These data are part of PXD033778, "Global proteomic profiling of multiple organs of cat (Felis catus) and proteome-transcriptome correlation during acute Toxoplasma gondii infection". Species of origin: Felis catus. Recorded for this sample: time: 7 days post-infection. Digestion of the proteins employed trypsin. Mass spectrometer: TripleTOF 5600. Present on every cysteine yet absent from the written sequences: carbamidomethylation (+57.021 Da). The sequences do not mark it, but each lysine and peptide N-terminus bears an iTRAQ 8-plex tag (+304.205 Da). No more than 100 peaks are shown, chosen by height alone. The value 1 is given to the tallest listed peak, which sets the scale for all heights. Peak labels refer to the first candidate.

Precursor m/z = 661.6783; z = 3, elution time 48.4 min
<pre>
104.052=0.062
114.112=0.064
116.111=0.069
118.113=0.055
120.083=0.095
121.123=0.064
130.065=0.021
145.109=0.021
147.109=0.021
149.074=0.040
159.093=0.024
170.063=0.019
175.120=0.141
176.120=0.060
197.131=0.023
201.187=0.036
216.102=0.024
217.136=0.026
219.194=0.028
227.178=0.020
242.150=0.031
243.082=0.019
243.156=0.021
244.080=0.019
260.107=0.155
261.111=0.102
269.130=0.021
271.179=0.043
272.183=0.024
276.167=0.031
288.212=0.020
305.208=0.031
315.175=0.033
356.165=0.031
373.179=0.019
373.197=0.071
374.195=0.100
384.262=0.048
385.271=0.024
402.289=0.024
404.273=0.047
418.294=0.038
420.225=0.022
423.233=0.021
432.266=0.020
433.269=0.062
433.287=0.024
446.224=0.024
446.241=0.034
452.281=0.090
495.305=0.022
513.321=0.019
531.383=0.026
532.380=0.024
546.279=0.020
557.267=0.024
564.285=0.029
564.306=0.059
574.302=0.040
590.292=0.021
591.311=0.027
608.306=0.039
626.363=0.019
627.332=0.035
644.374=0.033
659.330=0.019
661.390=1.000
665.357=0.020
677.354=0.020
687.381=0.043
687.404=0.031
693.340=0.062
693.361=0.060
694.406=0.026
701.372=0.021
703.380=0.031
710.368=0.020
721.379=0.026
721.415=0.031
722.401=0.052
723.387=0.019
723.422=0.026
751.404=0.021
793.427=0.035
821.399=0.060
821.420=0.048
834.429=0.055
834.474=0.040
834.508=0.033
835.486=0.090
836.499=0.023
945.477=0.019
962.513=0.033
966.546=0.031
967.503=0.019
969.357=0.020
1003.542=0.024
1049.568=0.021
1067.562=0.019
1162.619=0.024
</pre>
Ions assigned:
m/z 104.05: M immonium
m/z 114.11: reporter
m/z 116.11: reporter
m/z 118.11: reporter
m/z 175.12: y1
m/z 433.27: b1
m/z 446.24: y4
m/z 557.27: y5-17
m/z 564.31: b2
m/z 574.30: y5
m/z 665.36: a3
m/z 687.38: y6
m/z 693.36: b3
m/z 701.37: y12-18^2
m/z 710.37: y12^2
m/z 793.43: a4
m/z 821.42: b4
m/z 945.48: y8-17
m/z 962.51: y8
m/z 1003.54: b6-18
m/z 1162.62: y10
Possible peptides:
  QMEQISQFLQAAER	0.99
Elemental formula: C78[13C]7H139N24[15N]O27S
Error: -3.4 ppm
Bond coverage: 9 of 13
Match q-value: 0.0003
From protein: Transgelin (TAGLN2, A0ABI7XMM5)
Residues: 157-170
Species: Felis catus
Precursor neutral mass: 1982.013 Da